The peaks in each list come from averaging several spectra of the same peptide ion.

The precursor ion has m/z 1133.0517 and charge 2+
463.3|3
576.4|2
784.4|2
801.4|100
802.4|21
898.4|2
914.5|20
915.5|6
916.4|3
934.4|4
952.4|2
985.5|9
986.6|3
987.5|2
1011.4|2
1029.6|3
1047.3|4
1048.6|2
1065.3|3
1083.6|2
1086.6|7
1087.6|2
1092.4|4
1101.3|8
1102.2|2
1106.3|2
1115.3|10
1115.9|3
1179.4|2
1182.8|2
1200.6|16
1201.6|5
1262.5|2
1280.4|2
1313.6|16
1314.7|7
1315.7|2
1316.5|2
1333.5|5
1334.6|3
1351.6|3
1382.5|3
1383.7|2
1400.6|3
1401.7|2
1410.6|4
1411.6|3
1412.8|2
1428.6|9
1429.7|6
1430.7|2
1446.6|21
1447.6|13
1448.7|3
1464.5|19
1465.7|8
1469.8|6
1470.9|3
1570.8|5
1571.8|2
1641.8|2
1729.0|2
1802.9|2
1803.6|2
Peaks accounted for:
- y3+ +C(cam)QR, 463.3
- y4+ +L, 576.4
- y6+ +PQ, 801.4
- y7+ +L, 914.5
- y8+ +A, 985.5
- y9+ +T, 1086.6
- y10+ +N, 1200.6
- y11+ +I, 1313.6
- y13+ +GV, 1469.8
- y14+ +T, 1570.8
- y15+ +A, 1641.8
- y16+ +S, 1729.0
- b11+, 952.4
- b13+ +IN, 1179.4
- b15+ +TA, 1351.6
- b16+ +L, 1464.5
- b19+ +PQL, 1802.9
- y6-NH3+, 784.4
- b11-H2O+, 934.4
- b14-H2O+, 1262.5
- b15-H2O+, 1333.5
- b16-H2O+, 1446.6
- y6+ 13C, 802.4
- y7+ 13C, 915.5
- y8+ 13C, 986.6
- y9+ 13C, 1087.6
- y10+ 13C, 1201.6
- y11+ 13C, 1314.7
- b16-H2O+ 13C, 1447.6
- b16+ 13C, 1465.7
- y13+ 13C, 1470.9
- y14+ 13C, 1571.8
Rank 1: M(ox)GSTGSSATGVINTALPQLC(cam)QR - almost certain
Elemental formula: C91H157N29O34S2; Matched intensity: 75%; Backbone bonds with an ion: 12 of 21; Species: Schizosaccharomyces pombe; Order not fixed by the main ion series: M1-S6, G10-V11, P17-Q18, C20-R22

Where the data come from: Organism(s): Schizosaccharomyces pombe. The data were collected using CID fragmentation. Fragment m/z values are accurate only to about 0.5.